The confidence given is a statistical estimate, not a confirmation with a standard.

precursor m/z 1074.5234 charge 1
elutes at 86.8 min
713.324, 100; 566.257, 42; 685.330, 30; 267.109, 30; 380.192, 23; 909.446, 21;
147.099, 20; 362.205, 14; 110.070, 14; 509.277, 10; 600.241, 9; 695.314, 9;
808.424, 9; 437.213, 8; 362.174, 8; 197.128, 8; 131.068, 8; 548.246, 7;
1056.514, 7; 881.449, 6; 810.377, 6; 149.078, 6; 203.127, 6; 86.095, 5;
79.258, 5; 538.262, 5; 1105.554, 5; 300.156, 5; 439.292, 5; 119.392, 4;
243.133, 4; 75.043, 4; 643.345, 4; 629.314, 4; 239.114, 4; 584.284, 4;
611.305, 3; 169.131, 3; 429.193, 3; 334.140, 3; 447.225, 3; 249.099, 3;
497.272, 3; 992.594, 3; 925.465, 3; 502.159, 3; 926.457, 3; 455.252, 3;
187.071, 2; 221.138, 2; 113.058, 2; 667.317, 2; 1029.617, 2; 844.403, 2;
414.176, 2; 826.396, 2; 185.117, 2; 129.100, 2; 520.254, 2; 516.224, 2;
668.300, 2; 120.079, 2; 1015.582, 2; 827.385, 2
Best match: HEIGEFPVF
Est. probability: 99%
Close rivals: n/a
Modified residues: none | Molecular formula: C52H71N11O14 | Error: -1.9 ppm | Explained intensity: 71% | Bond coverage: 7 of 8 | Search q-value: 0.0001 | Observed mass: 1073.516 Da | Residues the ladder does not order: H1-E2
Explained peaks: 713.324 = b6, 566.257 = b5, 685.330 = a6, 267.109 = b2, 380.192 = b3, 909.446 = b8, 362.205 = y3, 110.070 = imm(H), 509.277 = y4, 695.314 = b6-H2O, 808.424 = y7, 437.213 = b4, 197.128 = internal PV, 548.246 = b5-H2O, 1056.514 = parent-H2O, 881.449 = a8, 810.377 = b7, 86.095 = imm(L/I), 538.262 = a5, 300.156 = internal EIG, 243.133 = internal EI, 239.114 = a2, 334.140 = internal GEF, 447.225 = internal IGEF, 187.071 = internal GE, 120.079 = imm(F)

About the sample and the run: Sample origin: Homo sapiens. Conditions of this sample: strain: HMy2.C1R transfected with HLA-B*40:02; material: B lymphoblastoid cells; extract: HLA class I-bound peptides (W6/32 immunoaffinity, acid elution). No protease digestion was performed before the peptides were measured. The instrument in this experiment was Q Exactive; ions were fragmented by HCD.